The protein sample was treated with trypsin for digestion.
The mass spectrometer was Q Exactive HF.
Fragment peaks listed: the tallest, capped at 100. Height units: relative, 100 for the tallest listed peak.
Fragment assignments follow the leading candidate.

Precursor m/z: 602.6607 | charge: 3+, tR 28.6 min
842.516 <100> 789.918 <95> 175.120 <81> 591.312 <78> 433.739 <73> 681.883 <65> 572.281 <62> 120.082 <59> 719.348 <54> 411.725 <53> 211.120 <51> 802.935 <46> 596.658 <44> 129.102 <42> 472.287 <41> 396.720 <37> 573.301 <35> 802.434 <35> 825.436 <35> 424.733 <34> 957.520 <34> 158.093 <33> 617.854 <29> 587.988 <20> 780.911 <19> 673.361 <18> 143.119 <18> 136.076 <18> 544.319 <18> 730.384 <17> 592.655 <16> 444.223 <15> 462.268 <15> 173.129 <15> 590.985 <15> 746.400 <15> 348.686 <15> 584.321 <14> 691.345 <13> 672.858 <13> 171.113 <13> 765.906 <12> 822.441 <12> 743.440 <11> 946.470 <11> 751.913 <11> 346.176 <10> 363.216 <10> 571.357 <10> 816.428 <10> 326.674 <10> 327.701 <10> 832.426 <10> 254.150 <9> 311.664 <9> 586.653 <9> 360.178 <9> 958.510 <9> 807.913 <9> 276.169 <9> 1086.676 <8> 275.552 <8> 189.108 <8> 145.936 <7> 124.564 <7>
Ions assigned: y1 +R at 175.12; y2 +T at 276.17; y4 +VS at 462.27; y5 +E at 591.31; y9++ at 544.32; y10++ +F at 617.85; y11++ +Q at 681.88; y12++ +E at 746.40; y13++ +S at 789.92; b3++ +ARS at 158.09; b4 +E at 444.22; b5 +Q at 572.28; b6 +F at 719.35; b6++ at 360.18; b7 +I at 832.43; b8 +N at 946.47; b11++ +LRE at 672.86; b13++ +VS at 765.91; b14++ +T at 816.43; y3-NH3 at 346.18; y5-H2O at 573.30; y6-NH3 at 730.38; y8-NH3 at 957.52; y11-NH3++ at 673.36; y13-H2O++ at 780.91; b2-NH3 at 211.12; b14-NH3++ at 807.91; precursor-H2O+++ at 596.66; Imm-F at 120.08
Rank 1: ARSEQFINLREVSTR, 99%
Modified residues: none; Calculated mass: 1804.9544 Da; Observed mass: 1804.960 Da; Residues the ladder does not order: A1-R2, L9-R10, V12-S13